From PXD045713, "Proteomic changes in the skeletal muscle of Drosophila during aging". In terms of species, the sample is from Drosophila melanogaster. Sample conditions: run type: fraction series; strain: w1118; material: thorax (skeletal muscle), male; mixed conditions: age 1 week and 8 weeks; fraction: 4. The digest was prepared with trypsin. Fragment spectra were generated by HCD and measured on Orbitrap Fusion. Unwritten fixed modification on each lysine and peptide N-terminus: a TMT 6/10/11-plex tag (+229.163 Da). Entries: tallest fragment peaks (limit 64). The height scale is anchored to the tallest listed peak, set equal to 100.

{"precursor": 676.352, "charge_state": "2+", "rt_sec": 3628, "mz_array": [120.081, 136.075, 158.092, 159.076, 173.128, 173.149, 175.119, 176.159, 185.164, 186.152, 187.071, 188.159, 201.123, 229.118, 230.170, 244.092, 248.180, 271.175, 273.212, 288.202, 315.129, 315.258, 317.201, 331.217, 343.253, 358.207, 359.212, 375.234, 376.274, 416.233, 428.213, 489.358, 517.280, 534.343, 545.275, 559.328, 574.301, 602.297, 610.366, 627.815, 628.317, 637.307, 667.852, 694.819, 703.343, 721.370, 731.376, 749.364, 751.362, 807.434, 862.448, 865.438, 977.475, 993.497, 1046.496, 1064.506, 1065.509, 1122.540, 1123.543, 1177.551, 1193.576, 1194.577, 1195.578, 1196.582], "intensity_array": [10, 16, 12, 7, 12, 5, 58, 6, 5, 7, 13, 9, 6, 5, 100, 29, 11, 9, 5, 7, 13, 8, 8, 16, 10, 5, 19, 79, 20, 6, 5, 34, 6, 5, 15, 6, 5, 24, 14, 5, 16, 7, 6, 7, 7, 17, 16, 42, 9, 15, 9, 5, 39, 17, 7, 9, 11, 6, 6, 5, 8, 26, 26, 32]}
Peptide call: EGEGFIDSLR
Certainty: 0.99
Formula: C56[13C]4H95N14[15N]O20
Bond coverage: 9 of 9
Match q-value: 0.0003
Taxon: Drosophila melanogaster
What each peak is: 120.08 imm(F) | 158.09 y(1)-NH3 | 159.08 internal GE-CO | 173.13 internal SL-CO | 175.12 y(1) | 187.07 internal GE | 201.12 internal SL | 229.12 internal ID | 230.17 intact tag | 244.09 internal GEG | 271.18 y(2)-NH3 | 288.20 y(2) | 331.22 a(1) | 358.21 y(3)-NH3 | 359.21 b(1) | 375.23 y(3) | 416.23 b(2) | 517.28 a(3) | 545.28 b(3) | 574.30 a(4) | 602.30 b(4) | 721.37 a(5) | 749.36 b(5) | 807.43 y(7) | 862.45 b(6) | 977.48 b(7) | 993.50 y(9) | 1046.50 b(8)-H2O | 1064.51 b(8) | 1065.51 b(8)+i